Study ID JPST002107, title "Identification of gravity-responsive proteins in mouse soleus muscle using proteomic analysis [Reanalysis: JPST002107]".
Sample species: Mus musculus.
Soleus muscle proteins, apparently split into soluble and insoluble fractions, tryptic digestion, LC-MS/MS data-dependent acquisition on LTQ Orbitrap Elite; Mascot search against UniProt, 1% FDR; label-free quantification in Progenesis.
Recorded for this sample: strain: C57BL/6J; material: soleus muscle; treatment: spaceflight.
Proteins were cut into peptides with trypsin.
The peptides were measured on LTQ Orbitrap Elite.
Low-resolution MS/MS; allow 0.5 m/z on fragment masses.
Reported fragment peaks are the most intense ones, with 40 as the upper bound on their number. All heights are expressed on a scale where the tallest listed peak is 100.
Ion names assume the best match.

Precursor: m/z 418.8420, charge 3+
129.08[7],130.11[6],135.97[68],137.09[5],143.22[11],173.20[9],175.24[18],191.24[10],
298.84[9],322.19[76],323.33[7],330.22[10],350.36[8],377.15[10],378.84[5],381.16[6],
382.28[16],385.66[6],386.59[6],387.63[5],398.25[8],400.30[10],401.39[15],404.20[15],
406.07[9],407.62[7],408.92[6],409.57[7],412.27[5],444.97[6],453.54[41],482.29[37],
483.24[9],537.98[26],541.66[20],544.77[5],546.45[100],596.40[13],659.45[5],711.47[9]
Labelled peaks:
175.24 → y1 +R
482.29 → y3 +C[+57.0215]F
596.40 → y4 +N
298.84 → y4 2+
711.47 → y5 +D
453.54 → y6 2+ +H[+57.0215]
546.45 → y7 2+ +W
350.36 → b2 +YW
659.45 → b4 +H[+57.0215]D
330.22 → b4 2+
322.19 → y2 or a2
135.97 → immonium Y
483.24 → y3 isotope
Likeliest peptide: YWH[+57.0215]DNC[+57.0215]FR (prob. 0.75) / YWHD[+57.0215]NC[+57.0215]FR (prob. 0.15)
Same sequence; the site is what is uncertain.
Source protein: Four and a half LIM domains protein 1 (Fhl1, P97447); Location: 60-67; Taxon: Mus musculus